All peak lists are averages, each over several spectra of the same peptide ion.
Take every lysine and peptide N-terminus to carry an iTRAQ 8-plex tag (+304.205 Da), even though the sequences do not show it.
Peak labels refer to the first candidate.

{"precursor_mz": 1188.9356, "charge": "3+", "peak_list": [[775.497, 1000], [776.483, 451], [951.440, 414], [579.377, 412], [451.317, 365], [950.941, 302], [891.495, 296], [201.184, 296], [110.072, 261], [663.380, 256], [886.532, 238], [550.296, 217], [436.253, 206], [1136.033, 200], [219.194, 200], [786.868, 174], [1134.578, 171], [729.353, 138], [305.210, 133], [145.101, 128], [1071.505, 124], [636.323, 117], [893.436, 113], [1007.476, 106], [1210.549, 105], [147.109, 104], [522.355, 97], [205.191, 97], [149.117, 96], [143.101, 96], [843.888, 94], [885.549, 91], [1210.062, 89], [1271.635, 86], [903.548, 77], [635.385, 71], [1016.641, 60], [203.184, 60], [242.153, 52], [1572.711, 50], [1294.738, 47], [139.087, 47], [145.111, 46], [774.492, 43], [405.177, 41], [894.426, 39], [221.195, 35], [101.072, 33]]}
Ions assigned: 451.317 is y1 +K, 522.355 is y2 +A, 579.377 is y3 +G, 775.497 is y5 +PV, 903.548 is y6 +Q, 1016.641 is y7 +I, 1294.738 is y9 +FM, 436.253 is b1 +M, 550.296 is b2 +N, 663.380 is b3 +I, 891.495 is b5 +IN(deam), 1134.578 is b8 +GGE, 1271.635 is b9 +H, 636.323 is b9^2, 729.353 is b11^2 +AD, 1572.711 is b12 +N(deam), 786.868 is b12^2, 843.888 is b13^2 +N, 950.941 is b15^2 +VD, 1007.476 is b16^2 +I, 1071.505 is b17^2 +Q, 1136.033 is b18^2 +E, 886.532 is y6-NH3, 635.385 is a3, 242.153 is internal IQ, 405.177 is internal QEF, 101.072 is imm(Q), 110.072 is imm(H), 305.210 is whole tag, 951.440 is b15^2 13C
Best candidate: MNIIN(deam)GGEHADN(deam)NVDIQEFMIQPVGAK [strong]
Chemical formula: C140[13C]14H246N40[15N]2O50S2; Backbone bonds with an ion: 19 of 26; Protein: Enolase (eno, P0A6P9); Position in protein: 151-177; Taxon: Escherichia coli; Residues the ladder does not order: I4-N5, G6-E8, A10-D11, V14-D15, F19-M20, P23-V24

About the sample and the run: Sample from Escherichia coli. Fragmentation by HCD.